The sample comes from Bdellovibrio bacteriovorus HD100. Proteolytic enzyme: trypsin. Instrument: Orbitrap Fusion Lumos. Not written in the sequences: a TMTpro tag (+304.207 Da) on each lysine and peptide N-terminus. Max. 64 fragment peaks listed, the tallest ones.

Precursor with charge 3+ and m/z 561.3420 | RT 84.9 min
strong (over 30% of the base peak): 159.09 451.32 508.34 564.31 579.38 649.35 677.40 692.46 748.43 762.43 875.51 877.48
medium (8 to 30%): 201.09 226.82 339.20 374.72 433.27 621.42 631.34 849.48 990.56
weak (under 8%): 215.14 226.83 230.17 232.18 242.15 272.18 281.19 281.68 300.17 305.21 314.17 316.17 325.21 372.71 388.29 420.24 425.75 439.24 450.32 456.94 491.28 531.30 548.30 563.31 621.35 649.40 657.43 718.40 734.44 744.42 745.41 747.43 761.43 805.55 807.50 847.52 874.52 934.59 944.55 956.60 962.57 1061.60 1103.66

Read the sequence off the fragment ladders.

The precursor ion (m/z 561.3420, charge 3+) has a neutral mass of 1681.004 Da.

Beginning at water plus a proton (19.018), read the y ions from the C-terminus:
y1 451.32: +432.30 = K(+304.21)
y2 579.38: +128.06 = Q
y3 692.46: +113.08 = L/I
y4 805.55: +113.09 = L/I
y5 934.59: +129.04 = E
Taking the last y ion from MH+ leaves 747.42 = a gap, not read here

b ladder as read from the N-terminus, with a proton (1.007) as the base:
b1 433.27: +432.26 = Q with the terminal +304.21
b2 564.31: +131.04 = M
b3 677.40: +113.09 = L/I
b4 748.43: +71.03 = A
b5 877.48: +129.05 = E
b6 990.56: +113.08 = L/I
Difference between MH+ less water and the last b ion: 673.44 = a gap, not read here

The peptide in the match is QMLAEILQK, at 1681.009 Da by calculation. These steps cannot tell L from I.

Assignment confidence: firm, 99%
Peaks accounted for: [(201.09, "internal AE"), (242.15, "internal LQ"), (281.68, "y2-NH3^2+"), (305.21, "intact tag"), (314.17, "internal LAE"), (433.27, "b1"), (451.32, "y1"), (564.31, "b2"), (579.38, "y2"), (649.40, "a3"), (677.40, "b3"), (692.46, "y3"), (748.43, "b4"), (805.55, "y4"), (849.48, "a5"), (877.48, "b5"), (934.59, "y5"), (962.57, "a6"), (990.56, "b6")]